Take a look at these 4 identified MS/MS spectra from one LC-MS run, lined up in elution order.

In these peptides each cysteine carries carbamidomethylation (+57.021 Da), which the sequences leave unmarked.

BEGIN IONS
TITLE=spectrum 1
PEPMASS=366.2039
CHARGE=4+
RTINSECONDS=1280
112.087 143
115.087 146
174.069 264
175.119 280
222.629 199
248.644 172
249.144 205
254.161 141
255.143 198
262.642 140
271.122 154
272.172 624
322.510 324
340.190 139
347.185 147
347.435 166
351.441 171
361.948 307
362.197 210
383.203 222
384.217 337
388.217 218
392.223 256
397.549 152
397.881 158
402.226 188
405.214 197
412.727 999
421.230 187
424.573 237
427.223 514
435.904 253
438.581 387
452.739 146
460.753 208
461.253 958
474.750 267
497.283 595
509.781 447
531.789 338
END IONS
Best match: MRRPPGGGRPQPR
Est. probability: 99%
Bonds covered: 10 of 12
Taxon: Homo sapiens
Measured neutral mass: 1460.786 Da
Fragment assignments:
  412.727 y8++
  461.253 y9++
  272.172 y2
  497.283 y4
  427.223 b3-NH3
  509.781 y10++
  531.789 b10++
  384.217 y7++
  322.510 b9+++
  361.948 p-NH3++++
  175.119 y1
  474.750 b9-NH3++
  392.223 y11+++
  383.203 y3-NH3
  362.197 p-NH3++++ iso1
  249.144 y4++
  222.629 b3++
  255.143 y2-NH3
  405.214 b8++
  397.881 b11+++ iso1
  271.122 b2-NH3
  397.549 b11+++
  452.739 y9-NH3++
  112.087 imm. R-NH3
  254.161 y2-H2O
  262.642 b4-NH3++
  340.190 y10+++

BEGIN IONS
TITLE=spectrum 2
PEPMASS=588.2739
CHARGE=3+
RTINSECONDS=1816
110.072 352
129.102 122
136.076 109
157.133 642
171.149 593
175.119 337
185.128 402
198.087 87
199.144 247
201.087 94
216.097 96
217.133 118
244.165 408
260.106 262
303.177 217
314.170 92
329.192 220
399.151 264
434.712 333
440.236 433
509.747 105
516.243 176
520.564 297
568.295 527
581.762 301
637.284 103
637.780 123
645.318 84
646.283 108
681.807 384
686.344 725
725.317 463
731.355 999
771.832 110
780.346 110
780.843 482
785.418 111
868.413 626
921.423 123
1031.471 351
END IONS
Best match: LAQSAEMYHYQHQR picked at isotope +1
Est. probability: 85%
Alternative assignments: something else (confidence 15%)
Bonds covered: 11 of 13
Taxon: Homo sapiens
Measured neutral mass: 1761.800 Da (M+1 peak)
Fragment assignments:
  731.355 y5
  157.133 a2
  868.413 y6
  568.295 y4
  780.843 y12-NH3++
  725.317 y11++
  440.236 y3
  185.128 b2
  681.807 y10++
  110.072 imm. H
  1031.471 b9
  175.119 y1
  434.712 y6++
  581.762 y8++
  303.177 y2
  516.243 b9++
  637.780 y9-NH3++
  780.346 y12-H2O++
  136.076 imm. Y
  646.283 y9++
  637.284 y9-H2O++
  216.097 int(QS)
  201.087 int(AE)
  198.087 int(QS-H2O)

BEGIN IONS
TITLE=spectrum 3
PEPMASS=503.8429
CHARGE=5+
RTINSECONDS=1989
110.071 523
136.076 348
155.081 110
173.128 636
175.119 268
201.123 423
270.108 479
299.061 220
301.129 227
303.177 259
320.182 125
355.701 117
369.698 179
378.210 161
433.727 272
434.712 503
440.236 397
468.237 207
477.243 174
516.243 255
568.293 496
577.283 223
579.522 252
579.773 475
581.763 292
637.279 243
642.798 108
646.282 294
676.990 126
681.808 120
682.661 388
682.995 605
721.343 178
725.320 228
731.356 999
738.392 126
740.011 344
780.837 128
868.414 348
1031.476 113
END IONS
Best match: ISPGDQRLAQSAEMYHYQHQR
Est. probability: 99%
Bonds covered: 14 of 20
Taxon: Homo sapiens
Measured neutral mass: 2514.178 Da
Fragment assignments:
  731.356 y5
  173.128 a2
  682.995 y16+++ iso1
  110.071 imm. H
  434.712 y6++
  568.293 y4
  270.108 int(PGD)
  201.123 b2
  440.236 y3
  682.661 y16+++
  136.076 imm. Y
  868.414 y6
  740.011 y18+++
  646.282 y9++
  581.763 y8++
  175.119 y1
  303.177 y2
  516.243 y7++
  637.279 y9-H2O++
  725.320 y11++
  301.129 int(YH)
  780.837 y12-NH3++
  681.808 y10++
  1031.476 y7
  155.081 int(PG)

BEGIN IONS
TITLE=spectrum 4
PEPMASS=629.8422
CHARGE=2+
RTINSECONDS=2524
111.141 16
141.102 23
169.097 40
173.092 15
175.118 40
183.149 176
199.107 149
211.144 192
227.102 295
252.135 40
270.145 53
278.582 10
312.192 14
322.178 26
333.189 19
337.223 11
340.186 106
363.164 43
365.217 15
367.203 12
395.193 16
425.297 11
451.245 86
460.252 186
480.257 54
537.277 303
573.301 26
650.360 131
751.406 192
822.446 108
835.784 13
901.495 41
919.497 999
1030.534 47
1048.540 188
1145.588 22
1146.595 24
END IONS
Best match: LPEPATLGFSAR
Est. probability: 99%
Bonds covered: 10 of 11
Taxon: Homo sapiens
Measured neutral mass: 1257.670 Da
Fragment assignments:
  919.497 y9
  537.277 y5
  227.102 int(PE)
  751.406 y7
  211.144 b2
  1048.540 y10
  460.252 y9++
  183.149 a2
  199.107 int(PE-CO)
  650.360 y6
  822.446 y8
  340.186 b3
  451.245 y9-H2O++
  480.257 y4
  270.145 int(PAT)
  1030.534 y10-H2O
  363.164 int(GFSA)
  901.495 y9-H2O
  175.118 y1
  169.097 int(PA)
  252.135 int(PAT-H2O)
  322.178 b3-H2O
  573.301 y11++
  1146.595 y11 iso1
  141.102 int(PA-CO)
  1145.588 y11
  333.189 y3
  395.193 int(PEPA)
  173.092 int(AT)
  312.192 a3
  367.203 y7-H2O++

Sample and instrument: Sample from Homo sapiens. Enzymatic digestion was performed using trypsin. Fragment ions were generated by HCD.